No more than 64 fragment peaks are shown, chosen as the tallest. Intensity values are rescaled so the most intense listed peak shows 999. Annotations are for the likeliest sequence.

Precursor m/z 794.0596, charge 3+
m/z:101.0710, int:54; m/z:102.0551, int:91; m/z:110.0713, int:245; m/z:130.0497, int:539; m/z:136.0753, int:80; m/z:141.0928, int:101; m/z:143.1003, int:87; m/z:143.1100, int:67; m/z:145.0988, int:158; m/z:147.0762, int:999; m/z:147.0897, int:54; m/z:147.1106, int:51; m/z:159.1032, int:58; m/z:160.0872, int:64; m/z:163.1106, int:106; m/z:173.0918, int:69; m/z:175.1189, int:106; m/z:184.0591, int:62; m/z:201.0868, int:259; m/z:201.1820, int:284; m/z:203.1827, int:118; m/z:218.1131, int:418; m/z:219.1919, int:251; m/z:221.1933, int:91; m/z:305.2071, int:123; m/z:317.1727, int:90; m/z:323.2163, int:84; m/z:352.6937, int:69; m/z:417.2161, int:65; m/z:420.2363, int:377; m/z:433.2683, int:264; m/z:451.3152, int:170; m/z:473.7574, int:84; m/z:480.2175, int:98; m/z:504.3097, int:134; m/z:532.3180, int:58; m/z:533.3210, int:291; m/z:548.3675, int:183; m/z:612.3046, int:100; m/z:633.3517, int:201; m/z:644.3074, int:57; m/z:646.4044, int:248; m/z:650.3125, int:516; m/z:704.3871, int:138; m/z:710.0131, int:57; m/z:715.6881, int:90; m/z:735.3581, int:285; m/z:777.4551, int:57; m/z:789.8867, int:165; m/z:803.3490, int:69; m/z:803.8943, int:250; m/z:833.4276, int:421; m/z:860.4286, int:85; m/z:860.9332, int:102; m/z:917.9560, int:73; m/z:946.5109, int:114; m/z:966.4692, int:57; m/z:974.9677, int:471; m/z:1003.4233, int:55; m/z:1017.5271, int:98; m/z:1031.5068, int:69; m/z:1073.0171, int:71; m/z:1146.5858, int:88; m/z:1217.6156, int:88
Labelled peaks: [(147.0762, "y1"), (218.1131, "y2"), (433.2683, "b1"), (504.3097, "b2"), (633.3517, "b3"), (704.3871, "b4"), (833.4276, "b5"), (946.5109, "b6"), (1146.5858, "b8"), (1217.6156, "b9"), (735.3581, "b11(2+)"), (803.8943, "b12(2+)"), (860.4286, "b13(2+)"), (974.9677, "b15(2+)"), (1031.5068, "b16(2+)"), (130.0497, "y1-NH3"), (201.0868, "y2-NH3"), (1073.0171, "b17-H2O(2+)"), (173.0918, "internal-TA"), (480.2175, "internal-DHIN"), (101.0710, "imm(Q)"), (102.0551, "imm(E)"), (110.0713, "imm(H)"), (860.9332, "b13(2+) isotope")]
Matches:
* [+304.2054]-QAEAELAEAHDHINDITAQ (confidence 99%)
Chemical formula: C93[13C]7H158N29[15N]O37
Monoisotopic mass: 2379.1609 Da
Mass error: -1.7 ppm
Cleavages seen: 15 of 18
From protein: Paramyosin (C7M84_008709, A0A3R7M4R5)

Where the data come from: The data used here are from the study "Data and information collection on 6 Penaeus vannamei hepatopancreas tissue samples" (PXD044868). This one is from Penaeus vannamei. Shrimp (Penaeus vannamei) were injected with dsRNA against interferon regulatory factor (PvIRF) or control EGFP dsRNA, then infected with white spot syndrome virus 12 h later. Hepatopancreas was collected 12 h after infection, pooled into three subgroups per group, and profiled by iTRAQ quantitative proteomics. Experimental condition: material: hepatopancreas; treatment: white spot syndrome virus infection; time: 12 h post infection. Proteolysis: trypsin. MS instrument: Q Exactive HF.